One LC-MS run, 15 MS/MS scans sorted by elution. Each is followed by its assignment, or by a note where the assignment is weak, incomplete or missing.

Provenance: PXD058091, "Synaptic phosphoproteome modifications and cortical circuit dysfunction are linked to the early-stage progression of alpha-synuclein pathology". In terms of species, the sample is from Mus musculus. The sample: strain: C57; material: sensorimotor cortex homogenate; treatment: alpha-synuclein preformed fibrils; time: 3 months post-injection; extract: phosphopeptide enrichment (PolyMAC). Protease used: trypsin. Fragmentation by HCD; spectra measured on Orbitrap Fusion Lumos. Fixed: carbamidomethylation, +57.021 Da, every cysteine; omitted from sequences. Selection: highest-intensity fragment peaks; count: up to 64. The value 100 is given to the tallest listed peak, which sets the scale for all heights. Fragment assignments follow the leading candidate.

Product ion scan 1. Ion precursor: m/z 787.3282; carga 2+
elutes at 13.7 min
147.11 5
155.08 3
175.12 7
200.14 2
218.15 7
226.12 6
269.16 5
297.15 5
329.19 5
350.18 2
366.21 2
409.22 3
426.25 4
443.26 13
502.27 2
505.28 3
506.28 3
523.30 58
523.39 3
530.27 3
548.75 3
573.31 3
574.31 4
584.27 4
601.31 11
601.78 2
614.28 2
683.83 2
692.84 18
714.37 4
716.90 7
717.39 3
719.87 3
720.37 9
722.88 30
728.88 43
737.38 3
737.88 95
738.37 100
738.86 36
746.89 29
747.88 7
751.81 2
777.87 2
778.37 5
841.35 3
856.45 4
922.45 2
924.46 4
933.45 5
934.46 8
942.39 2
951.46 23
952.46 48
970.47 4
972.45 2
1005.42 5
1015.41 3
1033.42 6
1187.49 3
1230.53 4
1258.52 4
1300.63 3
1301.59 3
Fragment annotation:
| m/z | ion |
|---|---|
| 147.11 | y1+ |
| 218.15 | y2+ |
| 443.26 | y5+ |
| 942.39 | y9+ |
| 601.78 | y12-H3PO4++ |
| 614.28 | b5-H2O+ |
| 1033.42 | b9-H3PO4+ |
| 1187.49 | b11-H3PO4+ |
| 1258.52 | b12-H3PO4+ |
Sequences that fit:
  LCSRDSACT[+79.9663]PGAAK [possible]
  LCS[+79.9663]RDSACTPGAAK [unlikely]
  LCSRDS[+79.9663]ACTPGAAK [unlikely]
Species: Mus musculus

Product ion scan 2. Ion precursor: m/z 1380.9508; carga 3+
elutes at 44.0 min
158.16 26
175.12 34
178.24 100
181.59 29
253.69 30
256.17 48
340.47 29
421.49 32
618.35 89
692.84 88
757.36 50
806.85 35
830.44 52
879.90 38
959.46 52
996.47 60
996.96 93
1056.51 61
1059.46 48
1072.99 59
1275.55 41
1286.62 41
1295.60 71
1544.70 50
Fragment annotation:
| m/z | ion |
|---|---|
| 175.12 | y1+ |
| 618.35 | y6+ |
| 830.44 | y8+ |
| 959.46 | y9+ |
| 692.84 | y13++ |
| 757.36 | y14++ |
| 996.47 | y18++ |
| 256.17 | b3+ |
| 1056.51 | y10-H2O+ |
Sequences that fit:
  LAAAQGQTSQGPTQDGGALETS[+79.9663]PHEDEPRGDEPDVASVSR [unlikely]
  LAAAQGQTS[+79.9663]QGPTQDGGALETSPHEDEPRGDEPDVASVSR [unlikely]
  LAAAQGQT[+79.9663]SQGPTQDGGALETSPHEDEPRGDEPDVASVSR [unlikely]
  LAAAQGQTSQGPT[+79.9663]QDGGALETSPHEDEPRGDEPDVASVSR [unlikely]

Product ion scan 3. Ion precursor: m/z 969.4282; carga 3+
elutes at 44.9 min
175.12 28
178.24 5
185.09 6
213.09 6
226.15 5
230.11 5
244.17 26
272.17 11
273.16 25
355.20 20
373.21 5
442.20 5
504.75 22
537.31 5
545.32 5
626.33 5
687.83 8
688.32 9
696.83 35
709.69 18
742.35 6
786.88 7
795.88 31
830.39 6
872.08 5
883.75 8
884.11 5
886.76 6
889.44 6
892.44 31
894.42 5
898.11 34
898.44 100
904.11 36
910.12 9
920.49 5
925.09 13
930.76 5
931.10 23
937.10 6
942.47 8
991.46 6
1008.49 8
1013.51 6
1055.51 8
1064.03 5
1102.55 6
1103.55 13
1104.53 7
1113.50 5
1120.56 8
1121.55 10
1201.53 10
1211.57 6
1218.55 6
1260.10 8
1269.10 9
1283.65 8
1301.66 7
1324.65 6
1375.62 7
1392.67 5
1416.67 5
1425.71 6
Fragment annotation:
| m/z | ion |
|---|---|
| 175.12 | y1+ |
| 545.32 | y4+ |
| 273.16 | y4++ |
| 1008.49 | y8+ |
| 504.75 | y8++ |
| 696.83 | y12++ |
| 795.88 | y14++ |
| 991.46 | y8-NH3+ |
| 1375.62 | y12-NH3+ |
| 687.83 | y12-H2O++ |
| 688.32 | y12-NH3++ |
| 786.88 | y14-H2O++ |
| 830.39 | y15-H3PO4++ |
| 1064.03 | y19-H3PO4++ |
| 1218.55 | b11-H3PO4+ |
| 1416.67 | b13-H3PO4+ |
| 442.20 | internal PSAEG |
Sequences that fit:
  QSLGES[+79.9663]PRTLS[+79.9663]PTPSAEGYQDVRDR [possible]
  QS[+79.9663]LGESPRTLS[+79.9663]PTPSAEGYQDVRDR [unlikely]

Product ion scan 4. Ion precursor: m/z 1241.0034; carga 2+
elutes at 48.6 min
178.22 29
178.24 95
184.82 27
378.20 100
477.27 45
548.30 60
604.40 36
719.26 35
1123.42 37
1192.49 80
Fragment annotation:
| m/z | ion |
|---|---|
| 378.20 | y4+ |
| 477.27 | y5+ |
| 548.30 | y6+ |
Sequences that fit:
  S[+79.9663]KFDSDEEDEDAENLEAVSSGK [possible]
  SKFDS[+79.9663]DEEDEDAENLEAVSSGK [unlikely]

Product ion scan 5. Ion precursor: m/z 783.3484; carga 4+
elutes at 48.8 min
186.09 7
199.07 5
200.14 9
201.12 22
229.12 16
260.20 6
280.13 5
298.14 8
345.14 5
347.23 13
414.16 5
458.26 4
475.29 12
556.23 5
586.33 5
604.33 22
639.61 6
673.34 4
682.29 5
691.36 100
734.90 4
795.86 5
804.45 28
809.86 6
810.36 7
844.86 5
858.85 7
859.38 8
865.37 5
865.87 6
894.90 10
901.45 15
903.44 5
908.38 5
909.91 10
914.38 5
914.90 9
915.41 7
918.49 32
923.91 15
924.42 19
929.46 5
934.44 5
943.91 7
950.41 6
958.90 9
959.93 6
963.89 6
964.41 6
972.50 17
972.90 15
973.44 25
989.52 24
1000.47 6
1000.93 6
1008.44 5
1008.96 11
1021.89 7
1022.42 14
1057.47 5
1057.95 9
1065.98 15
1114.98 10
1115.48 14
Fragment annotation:
| m/z | ion |
|---|---|
| 260.20 | y2+ |
| 347.23 | y3+ |
| 475.29 | y4+ |
| 604.33 | y5+ |
| 691.36 | y6+ |
| 804.45 | y7+ |
| 918.49 | y8+ |
| 989.52 | y9+ |
| 229.12 | b2+ |
| 1021.89 | b19++ |
| 458.26 | y4-NH3+ |
| 901.45 | y8-NH3+ |
| 972.50 | y9-NH3+ |
| 298.14 | b3-H3PO4+ |
| 556.23 | b5-H3PO4+ |
| 972.90 | b19-H3PO4++ |
| 1057.95 | b21-H3PO4++ |
| 1114.98 | b22-H3PO4++ |
| 201.12 | a2+ |
| 186.09 | internal AN |
| 345.14 | internal SEQ |
| 1115.48 | b22-H3PO4++ isotope |
Sequences that fit:
  VES[+79.9663]EES[+79.9663]GDEEGKKHGGGGIVANLSEQSLK [probable]
Mods: phosphorylation on S3 and phosphorylation on S6
Elemental formula: C122H202N36O56P2
Species: Mus musculus
Residues whose order the peaks leave open: V1-E2, S3-I19, L28-K29

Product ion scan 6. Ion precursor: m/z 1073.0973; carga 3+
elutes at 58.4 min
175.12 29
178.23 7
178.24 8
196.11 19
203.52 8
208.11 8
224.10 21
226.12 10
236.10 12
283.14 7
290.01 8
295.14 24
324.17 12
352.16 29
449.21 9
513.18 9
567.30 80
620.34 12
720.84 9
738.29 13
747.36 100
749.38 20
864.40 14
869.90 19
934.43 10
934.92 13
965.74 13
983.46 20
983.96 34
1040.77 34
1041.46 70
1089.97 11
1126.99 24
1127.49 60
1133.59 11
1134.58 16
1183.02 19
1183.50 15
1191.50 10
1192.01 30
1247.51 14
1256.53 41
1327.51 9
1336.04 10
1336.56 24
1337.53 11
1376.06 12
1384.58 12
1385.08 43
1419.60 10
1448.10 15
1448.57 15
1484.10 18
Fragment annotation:
| m/z | ion |
|---|---|
| 175.12 | y1+ |
| 620.34 | y6+ |
| 749.38 | y7+ |
| 864.40 | y8+ |
| 1133.59 | y10+ |
| 567.30 | y10++ |
| 747.36 | y14++ |
| 983.46 | y18++ |
| 1126.99 | y21++ |
| 1191.50 | y22++ |
| 1336.04 | y24++ |
| 1384.58 | y25++ |
| 226.12 | b3+ |
| 283.14 | b4+ |
| 1089.97 | y20-NH3++ |
| 1183.02 | y22-NH3++ |
| 1247.51 | y23-NH3++ |
| 1327.51 | y24-NH3++ |
| 1376.06 | y25-NH3++ |
| 208.11 | b3-H2O+ |
| 352.16 | b5-H3PO4+ |
| 449.21 | b6-H3PO4+ |
| 738.29 | b8-H3PO4+ |
| 983.96 | y18++ isotope |
| 1127.49 | y21++ isotope |
Sequences that fit:
  GPAGS[+79.9663]PCEEGDDVEEDGTSDLRDEASSVTR [probable]
Mods: phosphorylation on S5
Elemental formula: C122H194N37O61PS
Species: Mus musculus
Residues whose order the peaks leave open: G1-A3, C7-E8, G10-D12, V13-D16, G17-D20, L21-R22, A25-T29

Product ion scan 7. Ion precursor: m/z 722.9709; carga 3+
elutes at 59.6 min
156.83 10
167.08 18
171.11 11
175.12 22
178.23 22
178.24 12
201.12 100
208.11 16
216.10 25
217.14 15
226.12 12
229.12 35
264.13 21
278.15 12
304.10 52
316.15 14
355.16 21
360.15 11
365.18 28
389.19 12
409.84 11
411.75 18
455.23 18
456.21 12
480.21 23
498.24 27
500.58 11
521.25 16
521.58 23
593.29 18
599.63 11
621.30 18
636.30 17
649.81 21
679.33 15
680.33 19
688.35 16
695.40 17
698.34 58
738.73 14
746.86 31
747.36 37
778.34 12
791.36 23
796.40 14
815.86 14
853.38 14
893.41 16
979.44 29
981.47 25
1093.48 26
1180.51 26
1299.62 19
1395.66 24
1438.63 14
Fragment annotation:
| m/z | ion |
|---|---|
| 278.15 | y2+ |
| 365.18 | y3+ |
| 480.21 | y4+ |
| 593.29 | y5+ |
| 680.33 | y6+ |
| 304.10 | b3+ |
| 791.36 | y7-H2O+ |
| 979.44 | y9-H3PO4+ |
| 1093.48 | y10-H3PO4+ |
| 1180.51 | y11-H3PO4+ |
| 316.15 | internal SLD |
| 360.15 | internal SQSG |
Sequences that fit:
  GDMISQSGLSNS[+79.9663]TESLDSMK [possible]
  GDMISQSGLSNST[+79.9663]ESLDSMK [unlikely]
Species: Mus musculus

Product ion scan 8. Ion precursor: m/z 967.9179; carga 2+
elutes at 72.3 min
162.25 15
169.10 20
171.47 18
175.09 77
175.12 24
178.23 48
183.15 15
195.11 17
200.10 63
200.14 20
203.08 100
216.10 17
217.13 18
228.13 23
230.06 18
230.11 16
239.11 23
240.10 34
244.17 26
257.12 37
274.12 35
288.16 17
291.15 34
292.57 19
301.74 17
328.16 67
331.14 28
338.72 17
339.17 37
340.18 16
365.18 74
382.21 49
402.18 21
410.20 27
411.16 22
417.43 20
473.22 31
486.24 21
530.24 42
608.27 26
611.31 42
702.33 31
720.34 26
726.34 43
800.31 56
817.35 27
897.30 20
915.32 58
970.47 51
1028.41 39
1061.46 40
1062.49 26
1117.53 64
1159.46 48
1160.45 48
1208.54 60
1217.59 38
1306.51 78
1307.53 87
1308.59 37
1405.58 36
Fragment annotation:
| m/z | ion |
|---|---|
| 244.17 | y2+ |
| 411.16 | y3+ |
| 800.31 | y6+ |
| 915.32 | y7+ |
| 1028.41 | y8+ |
| 1159.46 | y9+ |
| 1306.51 | y10+ |
| 1405.58 | y11+ |
| 203.08 | b2+ |
| 274.12 | b3+ |
| 402.18 | b4+ |
| 530.24 | b5+ |
| 473.22 | y4-H3PO4+ |
| 702.33 | y6-H3PO4+ |
| 817.35 | y7-H3PO4+ |
| 897.30 | y7-H2O+ |
| 1061.46 | y9-H3PO4+ |
| 1208.54 | y10-H3PO4+ |
| 611.31 | b6-H2O+ |
| 1117.53 | b10-H2O+ |
| 175.09 | a2+ |
| 200.10 | internal AQ |
| 200.14 | internal QV-CO |
| 228.13 | internal QV |
| 230.11 | internal TQ |
| 257.12 | internal QQ |
| 328.16 | internal AQQ |
| 331.14 | internal MAQ |
| 1160.45 | y9+ isotope |
Sequences that fit:
  AMAQQVFMLDTQCS[+79.9663]PK [confident]
Mods: phosphorylation on S14
Elemental formula: C78H128N21O28PS3
Species: Mus musculus
Residues whose order the peaks leave open: A1-M2, T11-C13, P15-K16

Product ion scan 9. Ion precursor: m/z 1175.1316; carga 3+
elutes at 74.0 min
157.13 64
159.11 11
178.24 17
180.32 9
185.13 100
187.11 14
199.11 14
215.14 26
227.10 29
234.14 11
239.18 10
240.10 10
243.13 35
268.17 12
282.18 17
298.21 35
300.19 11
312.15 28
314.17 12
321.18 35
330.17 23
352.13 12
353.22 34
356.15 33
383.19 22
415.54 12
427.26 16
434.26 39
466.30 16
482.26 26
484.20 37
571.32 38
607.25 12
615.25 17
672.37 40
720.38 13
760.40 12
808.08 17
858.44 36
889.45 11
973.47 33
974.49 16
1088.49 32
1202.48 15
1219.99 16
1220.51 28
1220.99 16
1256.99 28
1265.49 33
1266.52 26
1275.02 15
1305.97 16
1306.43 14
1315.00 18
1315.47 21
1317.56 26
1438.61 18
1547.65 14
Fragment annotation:
| m/z | ion |
|---|---|
| 234.14 | y2+ |
| 321.18 | y3+ |
| 434.26 | y4+ |
| 571.32 | y5+ |
| 672.37 | y6+ |
| 858.44 | y7+ |
| 973.47 | y8+ |
| 1088.49 | y9+ |
| 1317.56 | y12+ |
| 185.13 | b2+ |
| 298.21 | b3+ |
| 427.26 | b4+ |
| 1306.43 | y22-NH3++ |
| 157.13 | a2+ |
| 312.15 | internal LES-H2O |
| 314.17 | internal ALE |
| 330.17 | internal LES |
| 356.15 | internal PEE |
| 484.20 | internal QPEE |
| 615.25 | internal PEEQM |
Sequences that fit:
  IALESVGQPEEQMES[+79.9663]GNCS[+79.9663]GGDDDWTHLSSK [possible]
  IALES[+79.9663]VGQPEEQMES[+79.9663]GNCSGGDDDWTHLSSK [unlikely]
  IALES[+79.9663]VGQPEEQMESGNCS[+79.9663]GGDDDWTHLSSK [unlikely]
Species: Mus musculus

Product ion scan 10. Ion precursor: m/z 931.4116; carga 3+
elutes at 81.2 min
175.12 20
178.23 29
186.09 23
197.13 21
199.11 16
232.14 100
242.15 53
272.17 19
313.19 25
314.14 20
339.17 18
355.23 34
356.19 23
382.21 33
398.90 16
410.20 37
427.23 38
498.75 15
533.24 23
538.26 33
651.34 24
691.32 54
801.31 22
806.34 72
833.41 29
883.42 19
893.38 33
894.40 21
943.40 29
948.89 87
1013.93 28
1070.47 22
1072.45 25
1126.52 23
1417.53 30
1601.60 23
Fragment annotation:
| m/z | ion |
|---|---|
| 175.12 | y1+ |
| 232.14 | y2+ |
| 533.24 | y4+ |
| 691.32 | y6+ |
| 806.34 | y7+ |
| 943.40 | y8+ |
| 1072.45 | y9+ |
| 314.14 | b4+ |
| 427.23 | b5+ |
| 1601.60 | y14-H3PO4+ |
| 801.31 | y14-H3PO4++ |
| 893.38 | y16-H3PO4++ |
| 1013.93 | y18-H3PO4++ |
| 410.20 | b5-NH3+ |
| 538.26 | b6-NH3+ |
| 651.34 | b7-NH3+ |
| 186.09 | internal AN |
| 242.15 | internal LQ |
| 313.19 | internal IQA |
| 355.23 | internal LQL |
| 356.19 | internal NLQ |
Sequences that fit:
  GAANLQLIQALSDS[+79.9663]EEEHDSAWDGR [possible]
  GAANLQLIQALS[+79.9663]DSEEEHDSAWDGR [possible]
Species: Mus musculus

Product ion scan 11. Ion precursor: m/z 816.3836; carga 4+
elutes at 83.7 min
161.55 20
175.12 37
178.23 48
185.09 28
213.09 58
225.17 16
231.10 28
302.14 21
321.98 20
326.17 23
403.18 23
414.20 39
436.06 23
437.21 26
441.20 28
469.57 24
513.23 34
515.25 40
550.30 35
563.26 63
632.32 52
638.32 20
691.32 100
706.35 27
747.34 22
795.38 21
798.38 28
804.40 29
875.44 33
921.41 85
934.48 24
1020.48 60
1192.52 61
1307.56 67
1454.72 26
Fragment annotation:
| m/z | ion |
|---|---|
| 175.12 | y1+ |
| 563.26 | y4+ |
| 691.32 | y5+ |
| 804.40 | y6+ |
| 875.44 | y7+ |
| 437.21 | b4+ |
| 550.30 | b5+ |
| 706.35 | b7-H3PO4+ |
Sequences that fit:
  LDHALSS[+79.9663]PSSPCEEIKNLSLEAIQLCDR [unlikely]
  LDHALSSPSS[+79.9663]PCEEIKNLSLEAIQLCDR [unlikely]
  LDHALSSPSSPCEEIKNLS[+79.9663]LEAIQLCDR [unlikely]
  LDHALS[+79.9663]SPSSPCEEIKNLSLEAIQLCDR [unlikely]
Species: Mus musculus

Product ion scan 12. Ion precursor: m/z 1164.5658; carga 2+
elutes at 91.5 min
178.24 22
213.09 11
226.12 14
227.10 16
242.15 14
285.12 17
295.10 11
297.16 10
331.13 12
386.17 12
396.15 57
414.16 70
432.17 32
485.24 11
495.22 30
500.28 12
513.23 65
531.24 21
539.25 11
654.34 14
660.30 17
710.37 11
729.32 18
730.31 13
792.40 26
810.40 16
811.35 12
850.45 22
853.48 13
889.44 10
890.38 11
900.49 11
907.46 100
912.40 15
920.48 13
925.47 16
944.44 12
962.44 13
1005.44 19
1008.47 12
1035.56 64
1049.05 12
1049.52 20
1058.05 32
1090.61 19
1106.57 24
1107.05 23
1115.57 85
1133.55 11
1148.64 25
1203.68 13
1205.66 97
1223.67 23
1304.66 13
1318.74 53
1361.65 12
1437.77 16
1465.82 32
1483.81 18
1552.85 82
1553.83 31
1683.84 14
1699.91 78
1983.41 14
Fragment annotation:
| m/z | ion |
|---|---|
| 1005.44 | y9+ |
| 1133.55 | y10+ |
| 331.13 | b3+ |
| 432.17 | b4+ |
| 531.24 | b5+ |
| 912.40 | b8+ |
| 1107.05 | b20++ |
| 227.10 | y2-H2O+ |
| 810.40 | y8-H3PO4+ |
| 890.38 | y8-H2O+ |
| 907.46 | y9-H3PO4+ |
| 1035.56 | y10-H3PO4+ |
| 1148.64 | y11-H3PO4+ |
| 1205.66 | y12-H3PO4+ |
| 1318.74 | y13-H3PO4+ |
| 1465.82 | y14-H3PO4+ |
| 1552.85 | y15-H3PO4+ |
| 1699.91 | y16-H3PO4+ |
| 850.45 | y16-H3PO4++ |
| 414.16 | b4-H2O+ |
| 513.23 | b5-H2O+ |
| 660.30 | b6-H2O+ |
| 1008.47 | b9-NH3+ |
| 1058.05 | b20-H3PO4++ |
| 1115.57 | prec-H3PO4++ |
Sequences that fit:
  ESNTVFSFLGLKPRPAS[+79.9663]TAEP [possible]
  ESNTVFSFLGLKPRPAST[+79.9663]AEP [possible]
Species: Mus musculus

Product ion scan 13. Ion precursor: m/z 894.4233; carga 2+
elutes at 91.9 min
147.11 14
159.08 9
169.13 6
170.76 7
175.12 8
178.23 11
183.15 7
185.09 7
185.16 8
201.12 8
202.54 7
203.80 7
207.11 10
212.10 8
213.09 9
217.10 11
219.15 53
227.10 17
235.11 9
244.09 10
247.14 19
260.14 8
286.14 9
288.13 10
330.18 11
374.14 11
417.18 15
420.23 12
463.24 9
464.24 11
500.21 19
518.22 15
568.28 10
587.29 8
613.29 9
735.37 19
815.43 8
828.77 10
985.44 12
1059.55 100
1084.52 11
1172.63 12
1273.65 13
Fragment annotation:
| m/z | ion |
|---|---|
| 147.11 | y1+ |
| 420.23 | y3+ |
| 735.37 | y6+ |
| 1059.55 | y9+ |
| 1172.63 | y10+ |
| 288.13 | b3-H3PO4+ |
| 417.18 | b4-H3PO4+ |
| 518.22 | b5-H3PO4+ |
Sequences that fit:
  AS[+79.9663]FETLPNISDLCLK [possible]
  ASFET[+79.9663]LPNISDLCLK [possible]
Species: Mus musculus

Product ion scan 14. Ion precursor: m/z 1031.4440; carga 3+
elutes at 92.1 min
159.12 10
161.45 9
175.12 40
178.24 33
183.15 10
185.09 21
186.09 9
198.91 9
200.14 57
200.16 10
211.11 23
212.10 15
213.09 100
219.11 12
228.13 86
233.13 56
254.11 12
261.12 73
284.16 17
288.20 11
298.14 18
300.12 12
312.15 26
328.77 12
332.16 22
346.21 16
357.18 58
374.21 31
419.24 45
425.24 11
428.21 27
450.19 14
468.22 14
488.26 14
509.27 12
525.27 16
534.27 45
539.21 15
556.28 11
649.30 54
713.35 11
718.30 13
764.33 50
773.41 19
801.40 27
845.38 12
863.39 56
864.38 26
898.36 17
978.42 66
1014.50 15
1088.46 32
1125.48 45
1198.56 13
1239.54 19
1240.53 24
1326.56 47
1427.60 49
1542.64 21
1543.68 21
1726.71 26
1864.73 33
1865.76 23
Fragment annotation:
| m/z | ion |
|---|---|
| 175.12 | y1+ |
| 288.20 | y2+ |
| 419.24 | y3+ |
| 534.27 | y4+ |
| 649.30 | y5+ |
| 764.33 | y6+ |
| 863.39 | y7+ |
| 978.42 | y8+ |
| 1125.48 | y9+ |
| 1239.54 | y10+ |
| 1326.56 | y11+ |
| 1427.60 | y12+ |
| 1542.64 | y13+ |
| 1726.71 | y15+ |
| 228.13 | b2+ |
| 357.18 | b3+ |
| 428.21 | b4+ |
| 525.27 | b5+ |
| 801.40 | b7+ |
| 845.38 | y7-H2O+ |
| 898.36 | y16-H3PO4++ |
| 211.11 | b2-NH3+ |
| 200.14 | a2+ |
| 185.09 | internal PS |
| 213.09 | internal PD |
| 233.13 | internal PY-CO |
| 261.12 | internal PY |
| 298.14 | internal EAP |
| 300.12 | internal PSD |
| 312.15 | internal PDV |
| 332.16 | internal APY |
| 374.21 | internal PYI |
| 425.24 | internal IPDV |
Sequences that fit:
  NLEAPYIPDVSS[+79.9663]PSDTSNFDVDDDMLR [probable]
  NLEAPYIPDVS[+79.9663]SPSDTSNFDVDDDMLR [unlikely]
Mods: phosphorylation on S12
Elemental formula: C128H195N32O53PS
Species: Mus musculus
Residues whose order the peaks leave open: N1-L2, Y6-I7, P8-S12, P13-S14

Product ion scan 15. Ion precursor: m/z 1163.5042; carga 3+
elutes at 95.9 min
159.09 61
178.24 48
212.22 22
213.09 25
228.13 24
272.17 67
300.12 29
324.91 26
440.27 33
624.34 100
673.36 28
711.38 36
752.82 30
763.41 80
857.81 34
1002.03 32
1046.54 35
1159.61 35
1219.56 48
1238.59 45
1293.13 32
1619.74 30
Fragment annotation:
| m/z | ion |
|---|---|
| 272.17 | y2+ |
| 624.34 | y6+ |
| 711.38 | y7+ |
| 857.81 | y16++ |
| 763.41 | b7+ |
| 1046.54 | b9+ |
| 1159.61 | b10+ |
| 673.36 | b11++ |
| 213.09 | internal PD |
| 300.12 | internal PSD |
| 159.09 | imm W |
Sequences that fit:
  LLEQAHAPWLWDAWGPDS[+79.9663]PSDS[+79.9663]SASPSPAPR [unlikely]
  LLEQAHAPWLWDAWGPDS[+79.9663]PSDSS[+79.9663]ASPSPAPR [unlikely]
  LLEQAHAPWLWDAWGPDS[+79.9663]PS[+79.9663]DSSASPSPAPR [unlikely]
  LLEQAHAPWLWDAWGPDSPS[+79.9663]DS[+79.9663]SASPSPAPR [unlikely]